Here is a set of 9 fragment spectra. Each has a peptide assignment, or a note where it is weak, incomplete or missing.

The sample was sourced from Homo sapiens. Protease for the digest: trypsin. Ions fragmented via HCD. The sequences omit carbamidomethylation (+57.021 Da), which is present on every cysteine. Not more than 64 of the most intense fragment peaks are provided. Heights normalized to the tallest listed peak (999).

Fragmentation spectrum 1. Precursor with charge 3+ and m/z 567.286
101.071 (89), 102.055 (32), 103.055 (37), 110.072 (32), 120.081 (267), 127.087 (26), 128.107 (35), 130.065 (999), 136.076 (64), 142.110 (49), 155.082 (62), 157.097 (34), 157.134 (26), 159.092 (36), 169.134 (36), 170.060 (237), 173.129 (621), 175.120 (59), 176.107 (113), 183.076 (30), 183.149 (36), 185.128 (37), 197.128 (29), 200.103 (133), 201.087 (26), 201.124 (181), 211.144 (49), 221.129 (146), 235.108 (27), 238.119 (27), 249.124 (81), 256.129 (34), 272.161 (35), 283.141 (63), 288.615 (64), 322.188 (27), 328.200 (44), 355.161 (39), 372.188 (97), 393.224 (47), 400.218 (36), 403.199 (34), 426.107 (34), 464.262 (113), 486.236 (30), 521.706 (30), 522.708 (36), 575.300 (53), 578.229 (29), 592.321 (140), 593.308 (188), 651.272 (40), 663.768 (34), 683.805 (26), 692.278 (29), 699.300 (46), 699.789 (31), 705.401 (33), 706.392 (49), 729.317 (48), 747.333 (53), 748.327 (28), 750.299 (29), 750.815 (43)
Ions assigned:
ion	m/z
Imm-Q	101.071
Imm-F	120.081
y1	175.120
a2	221.129
b2	249.124
y2	322.188
y3	393.224
b4	403.199
y4	464.262
b5-H2O	486.236
y5	593.308
y6	706.392
Top candidate: FTPGTFTNQIQ(deam)AAFR 0.40; or FTPGTFTN(deam)QIQAAFR 0.35; or FTPGTFTNQ(deam)IQAAFR 0.20
From protein: Small ribosomal subunit protein uS2 (RPSA, P08865)

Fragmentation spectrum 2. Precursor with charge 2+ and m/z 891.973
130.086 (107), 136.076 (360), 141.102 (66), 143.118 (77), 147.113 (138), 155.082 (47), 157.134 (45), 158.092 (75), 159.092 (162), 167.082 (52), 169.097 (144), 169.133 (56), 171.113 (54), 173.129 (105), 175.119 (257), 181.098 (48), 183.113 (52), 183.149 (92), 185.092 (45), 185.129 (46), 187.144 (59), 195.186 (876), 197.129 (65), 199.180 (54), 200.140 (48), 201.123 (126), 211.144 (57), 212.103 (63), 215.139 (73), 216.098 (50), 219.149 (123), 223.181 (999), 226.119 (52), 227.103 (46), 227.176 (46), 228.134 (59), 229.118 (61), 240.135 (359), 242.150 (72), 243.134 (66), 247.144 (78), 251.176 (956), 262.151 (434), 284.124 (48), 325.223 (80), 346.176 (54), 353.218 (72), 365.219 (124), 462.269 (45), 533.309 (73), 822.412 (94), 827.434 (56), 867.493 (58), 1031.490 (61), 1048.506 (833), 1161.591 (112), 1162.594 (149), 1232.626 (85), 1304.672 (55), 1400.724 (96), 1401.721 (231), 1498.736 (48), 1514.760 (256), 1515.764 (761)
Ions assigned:
ion	m/z
y1-NH3	158.092
y1	175.119
PAA internal	240.135
b2-H2O	251.176
y2	262.151
PEG internal	284.124
PAAI internal	353.218
b3-H2O	365.219
b4-H2O	462.269
b5-H2O	533.309
y7	822.412
y9	1048.506
y10	1161.591
y10 isotope	1162.594
y11	1232.626
y13	1400.724
y14	1514.760
Top candidate: (ac)-ILNPAAIPEGQFIDSR 0.99
Calculated mass: 1781.9312 Da | Share of listed intensity explained: 40% | From protein: Myosin-7 (MYH7, P12883)

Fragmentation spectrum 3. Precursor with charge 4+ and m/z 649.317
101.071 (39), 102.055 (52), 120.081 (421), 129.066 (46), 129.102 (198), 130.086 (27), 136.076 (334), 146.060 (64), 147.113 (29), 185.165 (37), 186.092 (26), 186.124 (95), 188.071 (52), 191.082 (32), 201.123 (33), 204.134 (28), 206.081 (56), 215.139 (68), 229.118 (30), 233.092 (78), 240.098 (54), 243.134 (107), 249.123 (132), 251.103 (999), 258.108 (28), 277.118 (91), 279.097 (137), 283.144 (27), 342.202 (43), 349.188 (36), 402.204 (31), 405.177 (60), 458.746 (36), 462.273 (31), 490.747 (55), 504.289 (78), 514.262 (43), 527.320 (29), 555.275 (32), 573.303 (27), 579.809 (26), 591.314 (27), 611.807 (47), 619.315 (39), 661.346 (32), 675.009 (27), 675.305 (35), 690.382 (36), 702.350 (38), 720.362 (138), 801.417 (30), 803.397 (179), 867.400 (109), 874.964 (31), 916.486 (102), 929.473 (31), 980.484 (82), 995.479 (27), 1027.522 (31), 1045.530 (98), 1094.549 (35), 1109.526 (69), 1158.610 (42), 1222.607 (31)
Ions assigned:
ion	m/z
Imm-Q	101.071
Imm-E	102.055
Imm-F	120.081
y1-H2O	129.102
y1-NH3	130.086
Imm-Y	136.076
y1	147.113
y2-H2O	186.124
EV-CO internal	201.123
y2	204.134
IE-CO internal	215.139
EV internal	229.118
EQ-H2O internal	240.098
IE internal	243.134
FE-CO internal	249.123
a2	251.103
EQ internal	258.108
FE internal	277.118
b2	279.097
IEV internal	342.202
YGK internal	349.188
FEQ internal	405.177
y9-CH4SO²⁺	458.746
YGKI internal	462.273
y9²⁺	490.747
y5	504.289
y11-CH4SO²⁺	579.809
y11²⁺	611.807
y6	619.315
y12²⁺	661.346
y7-H2O	702.350
y7	720.362
y8-CH4SO	803.397
y8	867.400
y16²⁺	874.964
y9-CH4SO	916.486
y9	980.484
y10-CH4SO	1045.530
y10	1109.526
y11-CH4SO	1158.610
y11	1222.607
Top candidate: DYFEQYGKIEVIEIM(ox)TDRGSGK 0.99
Calculated mass: 2593.2370 Da | Share of listed intensity explained: 83%

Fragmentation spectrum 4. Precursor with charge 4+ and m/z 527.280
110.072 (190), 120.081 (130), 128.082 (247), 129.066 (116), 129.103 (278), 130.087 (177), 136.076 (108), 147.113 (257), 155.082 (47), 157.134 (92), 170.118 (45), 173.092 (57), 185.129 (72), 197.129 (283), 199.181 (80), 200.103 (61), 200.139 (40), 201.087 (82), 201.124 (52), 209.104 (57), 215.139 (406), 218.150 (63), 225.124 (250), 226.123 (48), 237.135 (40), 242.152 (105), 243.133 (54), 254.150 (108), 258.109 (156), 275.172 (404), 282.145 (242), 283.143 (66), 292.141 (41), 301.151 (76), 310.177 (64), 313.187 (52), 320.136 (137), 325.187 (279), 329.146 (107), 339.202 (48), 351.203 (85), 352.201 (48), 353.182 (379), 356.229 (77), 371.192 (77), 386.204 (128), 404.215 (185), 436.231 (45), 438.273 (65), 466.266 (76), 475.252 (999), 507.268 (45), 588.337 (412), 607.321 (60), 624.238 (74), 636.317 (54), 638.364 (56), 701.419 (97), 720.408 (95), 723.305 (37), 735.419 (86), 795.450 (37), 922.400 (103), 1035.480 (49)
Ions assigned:
ion	m/z
Imm-H	110.072
GA internal	129.066
y1-H2O	129.103
y1-NH3	130.087
y1	147.113
AI-CO internal	157.134
AE-CO internal	173.092
AI internal	185.129
AQ internal	200.103
y2-H2O	200.139
AE internal	201.087
y2-NH3	201.124
HA internal	209.104
a2	215.139
y2	218.150
b2-H2O	225.124
VH internal	237.135
IGA internal	242.152
b2	243.133
AEG internal	258.109
y3	275.172
b3-H2O	282.145
IAQ internal	313.187
AEGA internal	329.146
b4-H2O	353.182
b4	371.192
y4-H2O	386.204
y4	404.215
AQVH internal	436.231
b5-H2O	466.266
y5	475.252
y6	588.337
y7	701.419
Top candidate: EIGAIAQVHAENGDLIAEGAK 0.90
Calculated mass: 2105.0753 Da | Share of listed intensity explained: 68% | From protein: Dihydropyrimidinase (DPYS, Q14117)

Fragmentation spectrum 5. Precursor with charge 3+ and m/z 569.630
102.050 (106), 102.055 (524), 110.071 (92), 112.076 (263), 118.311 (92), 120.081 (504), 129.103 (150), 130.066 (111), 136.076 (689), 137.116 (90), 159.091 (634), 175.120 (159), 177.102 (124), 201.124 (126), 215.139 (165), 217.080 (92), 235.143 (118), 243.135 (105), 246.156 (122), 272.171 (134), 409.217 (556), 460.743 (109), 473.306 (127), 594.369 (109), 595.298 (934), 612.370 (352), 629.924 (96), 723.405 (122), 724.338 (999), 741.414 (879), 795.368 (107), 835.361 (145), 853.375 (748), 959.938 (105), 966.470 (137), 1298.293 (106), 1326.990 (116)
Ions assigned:
ion	m/z
Imm-E	102.055
Imm-Y	136.076
Imm-W	159.091
y1	175.120
EL-CO internal	215.139
EL internal	243.135
y2	246.156
y3	409.217
b5-H2O	594.369
y4	595.298
b5	612.370
b6-H2O	723.405
y5	724.338
b6	741.414
y6-H2O	835.361
y6	853.375
y7	966.470
Top candidate: (ac)-EKAIKELEEWYAR 0.98
Calculated mass: 1705.8675 Da | Share of listed intensity explained: 73% | From protein: Clathrin light chain A (CLTA, P09496)

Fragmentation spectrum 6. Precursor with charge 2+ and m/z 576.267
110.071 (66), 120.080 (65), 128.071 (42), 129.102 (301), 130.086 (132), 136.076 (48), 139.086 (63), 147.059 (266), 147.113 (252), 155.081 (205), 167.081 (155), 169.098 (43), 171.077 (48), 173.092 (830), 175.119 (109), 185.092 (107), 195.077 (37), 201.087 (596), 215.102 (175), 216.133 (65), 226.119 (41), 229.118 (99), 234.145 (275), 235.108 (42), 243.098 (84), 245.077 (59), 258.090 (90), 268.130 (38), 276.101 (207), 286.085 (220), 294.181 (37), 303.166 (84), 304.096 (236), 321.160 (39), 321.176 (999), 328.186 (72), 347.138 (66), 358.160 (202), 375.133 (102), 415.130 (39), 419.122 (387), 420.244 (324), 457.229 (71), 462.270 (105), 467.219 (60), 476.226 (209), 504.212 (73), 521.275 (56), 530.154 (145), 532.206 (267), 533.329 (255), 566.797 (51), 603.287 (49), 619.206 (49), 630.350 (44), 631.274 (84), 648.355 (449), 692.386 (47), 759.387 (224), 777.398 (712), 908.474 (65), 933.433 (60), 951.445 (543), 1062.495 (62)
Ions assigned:
ion	m/z
y1-H2O	129.102
y1-NH3	130.086
y1	147.113
y2-H2O	216.133
y2	234.145
y3-H2O	303.166
y3	321.176
DLV internal	328.186
a3	347.138
EDL internal	358.160
b3	375.133
y4	420.244
EDLV internal	457.229
y5	533.329
b5	619.206
y6-H2O	630.350
y6	648.355
y7-H2O	759.387
y7	777.398
Top candidate: (carb)-AEMEDLVSSK 0.99
Calculated mass: 1150.5176 Da | Share of listed intensity explained: 42% | From protein: Myosin-11 (MYH11, P35749)

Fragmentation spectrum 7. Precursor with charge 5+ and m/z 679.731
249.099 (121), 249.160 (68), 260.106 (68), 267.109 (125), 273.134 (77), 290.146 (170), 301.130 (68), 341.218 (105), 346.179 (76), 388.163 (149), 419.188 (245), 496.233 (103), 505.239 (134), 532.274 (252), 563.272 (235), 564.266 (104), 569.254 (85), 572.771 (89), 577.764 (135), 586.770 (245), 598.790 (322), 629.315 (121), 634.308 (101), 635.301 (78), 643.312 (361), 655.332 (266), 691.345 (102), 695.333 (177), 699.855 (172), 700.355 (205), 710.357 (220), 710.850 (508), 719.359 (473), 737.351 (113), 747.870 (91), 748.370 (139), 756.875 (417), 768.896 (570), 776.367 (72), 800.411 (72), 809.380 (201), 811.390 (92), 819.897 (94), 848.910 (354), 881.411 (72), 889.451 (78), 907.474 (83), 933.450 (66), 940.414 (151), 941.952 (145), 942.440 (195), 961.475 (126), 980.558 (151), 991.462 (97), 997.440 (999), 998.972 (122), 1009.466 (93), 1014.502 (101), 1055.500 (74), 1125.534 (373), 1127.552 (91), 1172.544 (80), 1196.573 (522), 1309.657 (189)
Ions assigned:
ion	m/z
b2-H2O	249.099
CV internal	260.106
b2	267.109
NW-CO internal	273.134
y2	290.146
NW internal	301.130
LLN internal	341.218
CVQ internal	388.163
y3	419.188
b9-H2O²⁺	496.233
b9²⁺	505.239
y4	532.274
y9²⁺	563.272
b10-H2O²⁺	577.764
b10²⁺	586.770
y10²⁺	598.790
b11-H2O²⁺	634.308
b11²⁺	643.312
y11²⁺	655.332
b12-NH3²⁺	691.345
y5	695.333
b12²⁺	699.855
b12²⁺ isotope	700.355
y12-H2O²⁺	710.357
y12-NH3²⁺	710.850
y12²⁺	719.359
b6	737.351
b13-H2O²⁺	747.870
b13-H2O²⁺ isotope	748.370
b13²⁺	756.875
y13²⁺	768.896
b7-H2O	776.367
y6	809.380
y14²⁺	848.910
b8	881.411
y7	940.414
y15²⁺	941.952
b9-H2O	991.462
y8	997.440
y16²⁺	998.972
b9	1009.466
y9	1125.534
b10	1172.544
y10	1196.573
y11	1309.657
Top candidate: EHKDNIGSQYLLNWCVQIAKGMNYLEDR 0.99
Calculated mass: 3393.6234 Da | Share of listed intensity explained: 84% | From protein: Epidermal growth factor receptor (EGFR, P00533)

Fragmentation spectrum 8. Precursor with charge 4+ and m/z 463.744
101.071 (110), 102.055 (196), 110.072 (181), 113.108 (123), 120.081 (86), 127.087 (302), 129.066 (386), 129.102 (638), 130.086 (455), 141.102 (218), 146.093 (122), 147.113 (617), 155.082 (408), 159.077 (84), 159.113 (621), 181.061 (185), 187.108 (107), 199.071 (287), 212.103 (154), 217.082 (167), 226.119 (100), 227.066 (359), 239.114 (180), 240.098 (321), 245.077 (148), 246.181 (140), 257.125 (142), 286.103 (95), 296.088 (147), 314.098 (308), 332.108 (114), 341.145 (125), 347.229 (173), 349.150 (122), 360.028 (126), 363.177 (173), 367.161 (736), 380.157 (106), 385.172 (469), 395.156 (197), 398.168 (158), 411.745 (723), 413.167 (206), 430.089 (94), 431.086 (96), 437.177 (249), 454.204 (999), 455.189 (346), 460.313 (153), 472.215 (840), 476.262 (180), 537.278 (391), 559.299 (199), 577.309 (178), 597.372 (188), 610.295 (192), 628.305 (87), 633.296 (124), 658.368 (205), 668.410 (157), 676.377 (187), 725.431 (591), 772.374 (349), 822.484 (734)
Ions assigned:
ion	m/z
Imm-E	102.055
Imm-H	110.072
y1-H2O	129.102
y1-NH3	130.086
y1	147.113
PGA internal	226.119
y2	246.181
EDS-H2O internal	314.098
EDS internal	332.108
y3	347.229
PGAH internal	363.177
y8²⁺	411.745
y4	460.313
PGAHL internal	476.262
PGAHLT internal	577.309
y5	597.372
b12²⁺	628.305
y6	668.410
y7	725.431
y8	822.484
Top candidate: AVSREDSQ(deam)RPGAHLTVK 0.80; or AVSREDSQRPGAHLTVK selected as M+1 0.05

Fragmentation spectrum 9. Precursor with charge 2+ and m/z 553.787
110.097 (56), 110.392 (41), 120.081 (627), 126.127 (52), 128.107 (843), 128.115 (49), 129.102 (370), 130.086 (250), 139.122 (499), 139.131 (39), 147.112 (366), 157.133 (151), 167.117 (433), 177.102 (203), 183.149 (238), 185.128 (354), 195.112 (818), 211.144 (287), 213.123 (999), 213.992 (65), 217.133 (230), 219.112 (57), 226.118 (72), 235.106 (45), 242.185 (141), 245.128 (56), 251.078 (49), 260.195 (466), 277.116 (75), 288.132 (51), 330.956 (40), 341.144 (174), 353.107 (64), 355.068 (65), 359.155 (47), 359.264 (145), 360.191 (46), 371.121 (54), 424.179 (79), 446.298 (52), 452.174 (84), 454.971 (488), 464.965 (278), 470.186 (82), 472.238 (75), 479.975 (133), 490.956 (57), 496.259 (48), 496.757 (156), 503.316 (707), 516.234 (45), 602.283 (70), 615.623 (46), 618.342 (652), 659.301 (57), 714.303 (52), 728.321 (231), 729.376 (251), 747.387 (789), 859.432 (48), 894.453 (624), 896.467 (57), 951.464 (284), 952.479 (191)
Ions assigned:
ion	m/z
Imm-F	120.081
a1	128.107
y1-H2O	129.102
y1-NH3	130.086
y1	147.112
a2	185.128
b2-H2O	195.112
b2	213.123
y2-H2O	242.185
y2	260.195
FE internal	277.116
DGSV internal	359.155
y3	359.264
b3	360.191
y4	446.298
y5	503.316
y6	618.342
y7-H2O	729.376
y7	747.387
y8	894.453
Top candidate: (ac)-LGFEDGSVLK 0.99
Calculated mass: 1105.5655 Da | Share of listed intensity explained: 60% | From protein: Ubiquitin carboxyl-terminal hydrolase isozyme L1 (UCHL1, P09936)